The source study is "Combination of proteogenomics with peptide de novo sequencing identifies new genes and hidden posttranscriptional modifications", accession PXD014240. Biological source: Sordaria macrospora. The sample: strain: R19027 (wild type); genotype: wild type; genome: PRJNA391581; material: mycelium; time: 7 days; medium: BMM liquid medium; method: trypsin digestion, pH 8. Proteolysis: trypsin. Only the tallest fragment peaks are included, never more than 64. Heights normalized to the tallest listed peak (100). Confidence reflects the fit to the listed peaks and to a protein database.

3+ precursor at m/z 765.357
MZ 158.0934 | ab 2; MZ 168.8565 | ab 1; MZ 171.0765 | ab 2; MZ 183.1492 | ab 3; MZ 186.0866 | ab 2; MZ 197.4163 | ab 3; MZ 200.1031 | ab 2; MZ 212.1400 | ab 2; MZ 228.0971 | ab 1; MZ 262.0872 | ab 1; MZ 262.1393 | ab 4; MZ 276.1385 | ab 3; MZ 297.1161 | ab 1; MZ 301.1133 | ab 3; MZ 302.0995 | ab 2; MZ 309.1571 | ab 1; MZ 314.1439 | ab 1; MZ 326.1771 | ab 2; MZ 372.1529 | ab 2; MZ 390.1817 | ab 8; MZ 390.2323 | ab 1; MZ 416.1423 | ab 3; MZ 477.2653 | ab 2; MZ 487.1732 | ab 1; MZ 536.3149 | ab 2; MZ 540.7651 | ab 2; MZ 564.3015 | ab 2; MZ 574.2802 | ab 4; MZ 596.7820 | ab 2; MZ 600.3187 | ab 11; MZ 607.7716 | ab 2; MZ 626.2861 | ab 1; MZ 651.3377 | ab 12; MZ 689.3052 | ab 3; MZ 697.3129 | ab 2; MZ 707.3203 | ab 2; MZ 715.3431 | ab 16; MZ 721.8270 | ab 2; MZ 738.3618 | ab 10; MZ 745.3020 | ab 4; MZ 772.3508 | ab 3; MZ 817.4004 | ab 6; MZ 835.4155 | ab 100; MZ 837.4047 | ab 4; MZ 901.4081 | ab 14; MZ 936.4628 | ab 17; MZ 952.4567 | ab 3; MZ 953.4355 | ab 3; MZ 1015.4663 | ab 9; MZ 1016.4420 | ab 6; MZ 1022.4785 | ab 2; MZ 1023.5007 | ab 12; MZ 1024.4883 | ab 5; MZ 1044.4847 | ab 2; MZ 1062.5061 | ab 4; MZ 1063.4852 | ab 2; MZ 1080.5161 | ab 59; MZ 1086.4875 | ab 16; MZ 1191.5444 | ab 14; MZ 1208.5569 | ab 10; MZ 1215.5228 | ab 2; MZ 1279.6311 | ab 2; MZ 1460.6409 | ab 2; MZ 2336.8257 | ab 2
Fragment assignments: 262.1393 is y2 +DK; 390.2323 is y3 +K; 477.2653 is y4 +S; 564.3015 is y5 +S; 651.3377 is y6 +S; 738.3618 is y7 +S; 835.4155 is y8 +P; 936.4628 is y9 +T; 1023.5007 is y10 +S; 1080.5161 is y11 +G; 540.7651 is y11 2+; 1208.5569 is y12 +Q; 1279.6311 is y13 +A; 276.1385 is b2 +KM[+15.9949]; 390.1817 is b3 +N; 600.3187 is b5 +PI; 715.3431 is b6 +D; 772.3508 is b7 +G; 901.4081 is b8 +E; 1015.4663 is b9 +N; 1086.4875 is b10 +A; 607.7716 is b11 2+ +Q; 817.4004 is y8-H2O; 1062.5061 is y11-H2O; 1063.4852 is y11-NH3; 1191.5444 is y12-NH3; 212.1400 is b2-CH4SO; 536.3149 is b5-CH4SO; 837.4047 is b8-CH4SO; 721.8270 is b14-NH3 2+; 158.0934 is internal NA-CO; 186.0866 is internal NA; 200.1031 is internal AQ; 262.0872 is internal M[+15.9949]N; 301.1133 is internal GEN; 302.0995 is internal DGE; 314.1439 is internal NAQ; 372.1529 is internal GENA; 416.1423 is internal DGEN; 574.2802 is internal PSSSSK
Proposed peptide: KM[+15.9949]NPIDGENAQGSTPSSSSKDK
Probability: 99%
Mods: oxidation on M2
Chemical formula: C91H152N28O39S
Calculated monoisotopic mass: 2293.0492 Da
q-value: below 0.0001
Species: Sordaria macrospora